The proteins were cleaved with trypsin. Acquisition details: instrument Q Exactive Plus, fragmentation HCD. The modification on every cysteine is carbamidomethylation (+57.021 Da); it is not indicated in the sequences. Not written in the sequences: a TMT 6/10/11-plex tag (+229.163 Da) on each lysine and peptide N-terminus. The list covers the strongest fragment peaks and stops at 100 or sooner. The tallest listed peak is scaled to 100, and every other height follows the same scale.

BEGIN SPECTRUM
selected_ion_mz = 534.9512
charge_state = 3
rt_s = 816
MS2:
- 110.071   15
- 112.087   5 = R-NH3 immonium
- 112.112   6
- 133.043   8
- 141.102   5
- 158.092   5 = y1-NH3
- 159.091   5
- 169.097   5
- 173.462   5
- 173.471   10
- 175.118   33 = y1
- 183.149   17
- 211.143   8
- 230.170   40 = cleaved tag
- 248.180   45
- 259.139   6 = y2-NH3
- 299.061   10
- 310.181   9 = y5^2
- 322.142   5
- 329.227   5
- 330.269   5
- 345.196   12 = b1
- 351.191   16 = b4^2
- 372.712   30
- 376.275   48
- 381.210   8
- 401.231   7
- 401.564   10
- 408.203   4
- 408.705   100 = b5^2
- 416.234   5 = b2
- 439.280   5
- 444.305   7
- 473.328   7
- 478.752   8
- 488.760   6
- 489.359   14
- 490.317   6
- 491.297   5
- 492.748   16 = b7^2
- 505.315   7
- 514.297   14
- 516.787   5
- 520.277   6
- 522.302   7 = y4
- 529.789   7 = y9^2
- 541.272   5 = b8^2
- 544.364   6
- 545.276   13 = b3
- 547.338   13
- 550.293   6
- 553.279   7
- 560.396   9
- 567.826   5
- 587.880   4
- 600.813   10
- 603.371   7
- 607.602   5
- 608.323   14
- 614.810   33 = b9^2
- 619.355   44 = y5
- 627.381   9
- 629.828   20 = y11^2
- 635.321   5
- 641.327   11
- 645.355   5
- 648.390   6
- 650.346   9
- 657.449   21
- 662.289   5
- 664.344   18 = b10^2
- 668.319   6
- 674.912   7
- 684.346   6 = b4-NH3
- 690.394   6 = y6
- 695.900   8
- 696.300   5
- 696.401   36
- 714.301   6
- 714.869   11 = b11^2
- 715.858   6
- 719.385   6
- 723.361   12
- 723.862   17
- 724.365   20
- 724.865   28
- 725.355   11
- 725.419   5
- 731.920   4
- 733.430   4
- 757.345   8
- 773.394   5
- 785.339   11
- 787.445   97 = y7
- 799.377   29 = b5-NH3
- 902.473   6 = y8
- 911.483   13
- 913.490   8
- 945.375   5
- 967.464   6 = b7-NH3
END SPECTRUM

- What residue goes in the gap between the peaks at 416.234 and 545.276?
  With a residue mass of 129.043, glutamate (E) matches the gap of 129.042.

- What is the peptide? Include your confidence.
  DAERDPAPFVTR, 99%

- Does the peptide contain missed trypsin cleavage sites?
  After R4; 1 in total.

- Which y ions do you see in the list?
  y1, y4, y5, y6, y7, y8, y9 and y11.

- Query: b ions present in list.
  b1, b2, b3, b4, b5, b7, b8, b9, b10 and b11.